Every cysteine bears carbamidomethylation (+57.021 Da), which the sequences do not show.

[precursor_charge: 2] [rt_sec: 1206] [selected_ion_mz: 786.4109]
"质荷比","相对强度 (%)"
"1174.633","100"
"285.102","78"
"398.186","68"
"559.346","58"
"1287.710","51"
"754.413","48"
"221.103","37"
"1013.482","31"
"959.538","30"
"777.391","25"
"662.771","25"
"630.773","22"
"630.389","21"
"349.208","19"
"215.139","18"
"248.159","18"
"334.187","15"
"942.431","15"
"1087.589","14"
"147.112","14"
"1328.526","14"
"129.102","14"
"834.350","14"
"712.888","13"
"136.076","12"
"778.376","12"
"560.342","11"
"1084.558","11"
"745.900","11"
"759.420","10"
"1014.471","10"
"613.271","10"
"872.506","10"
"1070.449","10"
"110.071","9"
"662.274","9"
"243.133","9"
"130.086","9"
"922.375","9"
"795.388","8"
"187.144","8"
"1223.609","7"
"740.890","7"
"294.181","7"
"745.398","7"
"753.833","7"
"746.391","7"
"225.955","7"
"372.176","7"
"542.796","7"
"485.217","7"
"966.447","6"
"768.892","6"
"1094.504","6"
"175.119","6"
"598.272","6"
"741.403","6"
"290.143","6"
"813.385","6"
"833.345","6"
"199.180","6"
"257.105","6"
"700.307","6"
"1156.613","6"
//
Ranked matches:
#1 M[+15.9949]HISQSIEAPLTTK	0.99
Formula: C67H114N18O23S; Precursor mass error: +3.0 ppm; Share of listed intensity explained: 70%; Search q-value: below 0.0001; Observed mass: 1570.807 Da; Order not shown by the fragments: P10-L11
Assignments: y11 (1174.633), b2 (285.102), b3 (398.186), y5 (559.346), y12 (1287.710), b2-CH4SO (221.103), b9 (1013.482), y9 (959.538), precursor-H2O++ (777.391), y6 (630.389), y3 (349.208), int(LT) (215.139), y2 (248.159), b3-CH4SO (334.187), b8 (942.431), y10 (1087.589), y1 (147.112), y1-H2O (129.102), y13++ (712.888), y7 (759.420), b5 (613.271), y8 (872.506), Imm-H (110.071), int(IE) (243.133), y1-NH3 (130.086), b7-H2O (795.388), int(LT-CO) (187.144), b11 (1223.609), b4 (485.217), y7-H2O (741.403), b7 (813.385), a2 (257.105), b6 (700.307), y11-H2O (1156.613)

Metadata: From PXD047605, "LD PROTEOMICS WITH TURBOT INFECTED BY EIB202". In terms of species, the sample is from Scophthalmus maximus. Recorded for this sample: material: liver lipid droplets; time: 48 hours post-injection; treatment: PBS injection (control). Proteolysis was carried out with trypsin. Precursors were fragmented using HCD; instrument: Q Exactive HF.